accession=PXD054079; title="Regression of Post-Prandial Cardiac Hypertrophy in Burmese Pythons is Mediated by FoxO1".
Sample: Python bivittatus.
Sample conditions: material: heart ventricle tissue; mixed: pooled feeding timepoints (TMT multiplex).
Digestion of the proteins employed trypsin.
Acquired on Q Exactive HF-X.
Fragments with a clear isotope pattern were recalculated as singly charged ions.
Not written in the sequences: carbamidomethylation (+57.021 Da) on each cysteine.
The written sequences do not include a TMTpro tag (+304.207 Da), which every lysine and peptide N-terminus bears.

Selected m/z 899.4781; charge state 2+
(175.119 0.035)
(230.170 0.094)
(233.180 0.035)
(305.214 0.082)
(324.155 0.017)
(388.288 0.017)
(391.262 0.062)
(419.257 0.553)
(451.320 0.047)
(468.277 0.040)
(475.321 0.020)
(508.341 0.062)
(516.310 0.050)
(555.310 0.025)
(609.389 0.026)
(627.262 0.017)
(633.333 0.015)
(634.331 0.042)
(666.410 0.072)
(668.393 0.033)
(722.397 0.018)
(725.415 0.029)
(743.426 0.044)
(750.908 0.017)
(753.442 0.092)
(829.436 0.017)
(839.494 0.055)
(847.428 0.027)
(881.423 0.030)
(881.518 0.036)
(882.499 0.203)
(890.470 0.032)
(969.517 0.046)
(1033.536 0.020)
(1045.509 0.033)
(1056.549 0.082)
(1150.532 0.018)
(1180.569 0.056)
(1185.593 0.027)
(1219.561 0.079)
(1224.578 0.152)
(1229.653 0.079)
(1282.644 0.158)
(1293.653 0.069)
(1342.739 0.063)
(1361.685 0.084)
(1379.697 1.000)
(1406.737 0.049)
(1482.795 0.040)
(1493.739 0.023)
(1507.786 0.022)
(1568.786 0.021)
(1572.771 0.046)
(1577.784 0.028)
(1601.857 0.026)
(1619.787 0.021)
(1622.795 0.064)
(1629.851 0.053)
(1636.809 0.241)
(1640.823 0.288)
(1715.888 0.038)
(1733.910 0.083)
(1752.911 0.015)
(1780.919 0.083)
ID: NPPESSESGTGK (near certain)
Mass error: +0.8 ppm
From protein: Eukaryotic translation initiation factor 5 (EIF5, A0A9F2R0N8)
Protein's organism: Python bivittatus
Observed mass: 1796.942 Da
Stretches of unproven order: S6-E7
Fragment annotation:
(175.119 0.035) unknown
(230.170 0.094) unknown
(233.180 0.035) unknown
(305.214 0.082) cleaved tag
(324.155 0.017) int PPE
(388.288 0.017) unknown
(391.262 0.062) a1
(419.257 0.553) b1
(451.320 0.047) y1
(468.277 0.040) unknown
(475.321 0.020) unknown
(508.341 0.062) y2
(516.310 0.050) b2
(555.310 0.025) unknown
(609.389 0.026) y3
(627.262 0.017) int PPESSE
(633.333 0.015) unknown
(634.331 0.042) unknown
(666.410 0.072) y4
(668.393 0.033) unknown
(722.397 0.018) unknown
(725.415 0.029) unknown
(743.426 0.044) unknown
(750.908 0.017) unknown
(753.442 0.092) y5
(829.436 0.017) b5
(839.494 0.055) unknown
(847.428 0.027) unknown
(881.423 0.030) unknown
(881.518 0.036) unknown
(882.499 0.203) unknown
(890.470 0.032) prec-H2O²⁺
(969.517 0.046) y7
(1033.536 0.020) unknown
(1045.509 0.033) b7
(1056.549 0.082) y8
(1150.532 0.018) unknown
(1180.569 0.056) unknown
(1185.593 0.027) y9
(1219.561 0.079) unknown
(1224.578 0.152) unknown
(1229.653 0.079) unknown
(1282.644 0.158) y10
(1293.653 0.069) unknown
(1342.739 0.063) unknown
(1361.685 0.084) y11-H2O
(1379.697 1.000) y11
(1406.737 0.049) unknown
(1482.795 0.040) unknown
(1493.739 0.023) unknown
(1507.786 0.022) unknown
(1568.786 0.021) unknown
(1572.771 0.046) unknown
(1577.784 0.028) unknown
(1601.857 0.026) unknown
(1619.787 0.021) unknown
(1622.795 0.064) unknown
(1629.851 0.053) unknown
(1636.809 0.241) unknown
(1640.823 0.288) unknown
(1715.888 0.038) unknown
(1733.910 0.083) unknown
(1752.911 0.015) unknown
(1780.919 0.083) unknown